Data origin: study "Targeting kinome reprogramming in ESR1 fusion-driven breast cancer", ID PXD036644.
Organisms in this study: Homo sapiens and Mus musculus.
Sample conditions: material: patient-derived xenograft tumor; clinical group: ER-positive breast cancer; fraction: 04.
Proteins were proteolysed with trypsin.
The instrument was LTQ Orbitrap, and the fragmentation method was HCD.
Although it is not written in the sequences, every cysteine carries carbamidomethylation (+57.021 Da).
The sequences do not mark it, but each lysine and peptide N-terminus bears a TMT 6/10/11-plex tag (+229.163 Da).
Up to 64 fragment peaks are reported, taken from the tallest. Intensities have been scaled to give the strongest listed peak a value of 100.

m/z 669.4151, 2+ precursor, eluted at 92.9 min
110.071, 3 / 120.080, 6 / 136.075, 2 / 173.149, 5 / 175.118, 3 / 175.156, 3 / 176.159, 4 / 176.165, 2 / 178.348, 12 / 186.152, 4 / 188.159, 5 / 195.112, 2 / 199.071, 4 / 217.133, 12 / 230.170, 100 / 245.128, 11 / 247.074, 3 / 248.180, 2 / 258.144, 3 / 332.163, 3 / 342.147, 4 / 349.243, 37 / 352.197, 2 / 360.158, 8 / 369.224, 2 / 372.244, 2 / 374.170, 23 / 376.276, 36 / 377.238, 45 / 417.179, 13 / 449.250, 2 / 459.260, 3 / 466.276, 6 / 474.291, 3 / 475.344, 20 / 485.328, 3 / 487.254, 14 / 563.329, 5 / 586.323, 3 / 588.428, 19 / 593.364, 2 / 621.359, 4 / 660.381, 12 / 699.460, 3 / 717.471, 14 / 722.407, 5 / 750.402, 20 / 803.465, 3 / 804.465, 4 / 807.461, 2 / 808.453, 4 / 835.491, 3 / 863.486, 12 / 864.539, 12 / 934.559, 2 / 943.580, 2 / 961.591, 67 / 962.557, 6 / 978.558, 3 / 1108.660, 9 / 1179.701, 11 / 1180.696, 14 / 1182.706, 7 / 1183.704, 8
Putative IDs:
1. FPFELVK (prob. 60%)
2. FPFEIVK (prob. 40%)
The sequence fits with Ile and with Leu.
Interpreted peaks, assuming the first:
ion	m/z
F immonium	120.080
internal PF-CO	217.133
whole tag	230.170
internal PF	245.128
a1	349.243
internal PFE	374.170
y1	376.276
b1	377.238
b2	474.291
y2	475.344
internal PFEL	487.254
internal PFELV	586.323
y3	588.428
a3	593.364
b3	621.359
y4-H2O	699.460
y4	717.471
a4	722.407
b4	750.402
a5	835.491
b5	863.486
y5	864.539
a6	934.559
y6-H2O	943.580
y6	961.591
b6	962.557